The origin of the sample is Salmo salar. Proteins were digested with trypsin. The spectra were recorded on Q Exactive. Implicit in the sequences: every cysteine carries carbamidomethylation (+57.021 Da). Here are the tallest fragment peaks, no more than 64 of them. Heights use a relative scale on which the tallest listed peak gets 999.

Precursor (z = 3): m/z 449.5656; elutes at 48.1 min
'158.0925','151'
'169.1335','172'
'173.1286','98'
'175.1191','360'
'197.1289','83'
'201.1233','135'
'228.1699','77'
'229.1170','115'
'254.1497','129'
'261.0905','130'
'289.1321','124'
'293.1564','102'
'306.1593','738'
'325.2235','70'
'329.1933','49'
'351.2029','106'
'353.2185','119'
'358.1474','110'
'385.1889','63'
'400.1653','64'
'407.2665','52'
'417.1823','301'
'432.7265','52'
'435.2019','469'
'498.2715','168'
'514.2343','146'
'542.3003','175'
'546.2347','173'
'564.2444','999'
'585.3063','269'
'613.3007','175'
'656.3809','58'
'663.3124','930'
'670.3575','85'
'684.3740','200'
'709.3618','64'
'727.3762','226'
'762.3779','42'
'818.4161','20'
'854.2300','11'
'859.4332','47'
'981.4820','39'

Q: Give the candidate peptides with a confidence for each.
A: VKMEPVVEEMR, very strong, 99%

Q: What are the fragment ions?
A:
158.0925	y1-NH3
169.1335	int. PV-CO
175.1191	y1
197.1289	int. PV
201.1233	int. VE-CO
228.1699	b2
229.1170	int. VE
261.0905	int. ME
289.1321	y2-NH3
293.1564	b5²⁺
306.1593	y2
435.2019	y3
546.2347	y4-H2O
564.2444	y4
585.3063	b5
656.3809	a6
663.3124	y5
684.3740	b6
762.3779	y6
859.4332	y7

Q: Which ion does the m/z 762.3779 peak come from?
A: The signal at m/z 762.3779 is annotated y6: the last 6 residues (VVEEMR), charge 1+.

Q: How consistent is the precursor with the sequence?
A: Calculated m/z 449.5651 implies an error of +1.2 ppm.

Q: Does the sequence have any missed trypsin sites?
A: Count: 1. Location: after K2.